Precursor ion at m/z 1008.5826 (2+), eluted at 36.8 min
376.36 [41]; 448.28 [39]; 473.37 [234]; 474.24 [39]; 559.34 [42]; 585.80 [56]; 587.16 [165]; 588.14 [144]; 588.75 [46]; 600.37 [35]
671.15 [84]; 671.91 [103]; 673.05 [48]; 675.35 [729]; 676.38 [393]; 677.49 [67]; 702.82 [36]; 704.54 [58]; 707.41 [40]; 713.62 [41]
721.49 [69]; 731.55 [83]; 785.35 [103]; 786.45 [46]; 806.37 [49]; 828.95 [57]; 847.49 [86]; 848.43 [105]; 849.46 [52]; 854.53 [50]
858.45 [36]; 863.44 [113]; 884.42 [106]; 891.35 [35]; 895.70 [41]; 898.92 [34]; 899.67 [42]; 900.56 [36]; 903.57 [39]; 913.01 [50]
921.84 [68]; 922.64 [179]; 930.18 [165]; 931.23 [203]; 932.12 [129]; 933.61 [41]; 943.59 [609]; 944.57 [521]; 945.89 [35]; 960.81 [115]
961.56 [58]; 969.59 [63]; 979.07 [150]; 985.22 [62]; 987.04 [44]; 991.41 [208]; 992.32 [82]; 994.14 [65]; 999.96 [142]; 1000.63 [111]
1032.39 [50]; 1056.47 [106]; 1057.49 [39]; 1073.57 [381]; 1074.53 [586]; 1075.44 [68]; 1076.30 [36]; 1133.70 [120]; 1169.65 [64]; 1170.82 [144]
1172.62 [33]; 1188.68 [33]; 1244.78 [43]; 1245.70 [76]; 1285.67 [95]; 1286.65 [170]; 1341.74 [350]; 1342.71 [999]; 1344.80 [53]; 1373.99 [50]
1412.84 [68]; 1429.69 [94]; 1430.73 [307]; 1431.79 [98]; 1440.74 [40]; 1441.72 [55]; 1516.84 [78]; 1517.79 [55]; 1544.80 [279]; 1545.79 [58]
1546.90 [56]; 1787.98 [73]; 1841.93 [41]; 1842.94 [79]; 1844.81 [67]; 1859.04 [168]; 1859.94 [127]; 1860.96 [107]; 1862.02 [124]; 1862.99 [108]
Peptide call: [TMT6plex]-K[TMT6plex]GSPDLLGDVQSSVR
Confidence: 99%
Formula: C81[13C]8H152N22[15N]2O28
Precursor mass error: +4.4 ppm
Intensity explained: 26%
Source protein: Integrin alpha-D (Itgad, Q3V0T4)
Residues: 668-682
Residues whose order the peaks leave open: G2-S3, G8-D9, S12-V14
Matched peaks:
675.35 y6
943.59 b5
676.38 y6 M+1
1073.57 y10
1341.74 b9
1056.47 b6 or y10-NH3
1285.67 y12
1429.69 y14
847.49 y8
731.55 b3
1412.84 a10
1169.65 b7
1841.93 b14
1440.74 b10
448.28 y4
1188.68 y11

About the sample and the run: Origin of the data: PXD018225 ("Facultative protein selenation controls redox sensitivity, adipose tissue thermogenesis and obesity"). Organism: Mus musculus. Cleaved with trypsin. Precursors were fragmented using CID; instrument: LTQ Orbitrap Velos. Expect fragment mass errors of up to 0.5 m/z.